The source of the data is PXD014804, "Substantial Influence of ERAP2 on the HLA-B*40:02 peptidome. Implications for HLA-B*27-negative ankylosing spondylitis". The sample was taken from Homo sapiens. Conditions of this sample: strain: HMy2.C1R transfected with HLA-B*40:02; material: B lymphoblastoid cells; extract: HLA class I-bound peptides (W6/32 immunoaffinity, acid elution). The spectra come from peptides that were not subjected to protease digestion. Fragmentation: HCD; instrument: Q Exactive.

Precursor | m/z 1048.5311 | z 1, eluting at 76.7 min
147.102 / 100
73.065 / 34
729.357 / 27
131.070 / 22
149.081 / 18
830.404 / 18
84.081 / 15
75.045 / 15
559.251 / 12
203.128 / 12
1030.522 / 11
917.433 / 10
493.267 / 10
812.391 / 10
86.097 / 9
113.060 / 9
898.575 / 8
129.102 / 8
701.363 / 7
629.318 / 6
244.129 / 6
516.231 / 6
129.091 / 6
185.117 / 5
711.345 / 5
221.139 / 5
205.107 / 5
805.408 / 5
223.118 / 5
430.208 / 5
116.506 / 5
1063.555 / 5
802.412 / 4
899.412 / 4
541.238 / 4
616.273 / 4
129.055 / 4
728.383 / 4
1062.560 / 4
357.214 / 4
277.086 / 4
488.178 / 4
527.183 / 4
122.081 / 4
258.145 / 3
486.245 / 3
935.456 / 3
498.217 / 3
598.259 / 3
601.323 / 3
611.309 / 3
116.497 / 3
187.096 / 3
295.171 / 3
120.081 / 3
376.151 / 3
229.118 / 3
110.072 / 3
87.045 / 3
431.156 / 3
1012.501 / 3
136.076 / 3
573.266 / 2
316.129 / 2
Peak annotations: 805.408 [y7], 244.129 [b2 +KD], 430.208 [b3 +W], 559.251 [b4 +E], 616.273 [b5 +G], 729.357 [b6 +L], 830.404 [b7 +T], 917.433 [b8 +S], 601.323 [y6-H2O], 541.238 [b4-H2O], 598.259 [b5-H2O], 711.345 [b6-H2O], 812.391 [b7-H2O], 701.363 [a6], 802.412 [a7], 1030.522 [p-H2O], 431.156 [int. DWE], 488.178 [int. DWEG], 84.081 [immonium K-NH3], 86.097 [immonium L/I]
First choice: KDWEGLTSL
Certainty: 0.99
Alternative assignments: none in contention
Elemental formula: C47H73N11O16; Calculated mass: 1047.5237 Da; Neutral mass: 1047.524 Da; Residues the ladder does not order: K1-D2